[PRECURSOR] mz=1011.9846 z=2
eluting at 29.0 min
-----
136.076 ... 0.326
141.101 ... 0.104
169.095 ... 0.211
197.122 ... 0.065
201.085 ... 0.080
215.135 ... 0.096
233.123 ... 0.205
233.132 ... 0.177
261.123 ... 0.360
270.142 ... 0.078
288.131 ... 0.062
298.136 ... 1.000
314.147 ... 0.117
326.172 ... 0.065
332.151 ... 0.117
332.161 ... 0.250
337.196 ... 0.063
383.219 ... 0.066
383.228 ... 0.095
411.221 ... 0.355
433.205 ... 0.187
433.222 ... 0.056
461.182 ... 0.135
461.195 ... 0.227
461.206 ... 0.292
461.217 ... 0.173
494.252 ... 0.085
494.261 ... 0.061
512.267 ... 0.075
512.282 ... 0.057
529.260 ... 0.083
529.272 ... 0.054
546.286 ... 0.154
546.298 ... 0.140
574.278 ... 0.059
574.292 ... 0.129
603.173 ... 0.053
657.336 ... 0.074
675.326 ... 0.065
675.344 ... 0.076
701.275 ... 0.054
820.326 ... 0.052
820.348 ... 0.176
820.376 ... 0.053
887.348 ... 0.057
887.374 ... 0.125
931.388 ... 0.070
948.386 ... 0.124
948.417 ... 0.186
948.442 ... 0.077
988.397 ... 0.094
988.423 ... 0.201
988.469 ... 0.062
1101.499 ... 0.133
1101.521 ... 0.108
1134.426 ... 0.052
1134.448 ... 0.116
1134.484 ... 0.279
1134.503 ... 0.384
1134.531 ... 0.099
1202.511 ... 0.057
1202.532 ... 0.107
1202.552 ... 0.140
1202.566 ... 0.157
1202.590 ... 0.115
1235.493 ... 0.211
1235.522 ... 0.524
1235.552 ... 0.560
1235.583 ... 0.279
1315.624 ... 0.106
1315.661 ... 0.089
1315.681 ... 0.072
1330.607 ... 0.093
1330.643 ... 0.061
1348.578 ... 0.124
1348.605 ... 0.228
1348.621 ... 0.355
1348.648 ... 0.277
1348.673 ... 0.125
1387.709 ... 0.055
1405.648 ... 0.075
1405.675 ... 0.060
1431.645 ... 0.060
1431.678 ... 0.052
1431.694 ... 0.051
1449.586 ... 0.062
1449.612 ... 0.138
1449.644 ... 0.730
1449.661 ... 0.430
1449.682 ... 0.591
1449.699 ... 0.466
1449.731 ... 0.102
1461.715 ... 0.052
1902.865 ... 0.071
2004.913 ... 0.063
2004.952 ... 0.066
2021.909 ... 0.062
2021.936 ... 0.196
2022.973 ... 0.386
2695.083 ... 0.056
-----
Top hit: YPAEITLTWQRDGEDQT
Chance of being right: 99%
Mods: none | Calculated mass: 2021.9330 Da | Precursor error: +10.7 ppm | Bonds covered: 9 of 16 | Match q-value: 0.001 | Measured neutral mass: 2021.955 Da
Peaks accounted for:
internal-PAE	298.136
y10	1235.522
y12	1449.661
b2	261.123
internal-PAEI	411.221
Y immonium	136.076
b4	461.206
y9	1134.484
b3	332.161
y11	1348.605
a4	433.205
y8	948.417
a2	233.132
y7	820.348
a5	546.298
b5	574.292
b3-H2O	314.147
y11-H2O	1330.607
internal-PAEIT	512.267
b6-H2O	657.336
y8-NH3	931.388
b6	675.326
y12-H2O	1431.645
internal-LTWQ	529.272

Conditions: Derived from Homo sapiens. Recorded for this sample: run type: fraction series; strain: IHW09100; material: HLA-homozygous B lymphoblastoid cells; medium: RPMI with 15% fetal bovine serum and sodium pyruvate; extract: HLA-DQ-bound peptides (SPVL3 antibody affinity eluate); fraction: RP-HPLC fraction 22. No protease step here; the peptides were measured undigested. Mass spectrometer used: TripleTOF 5600.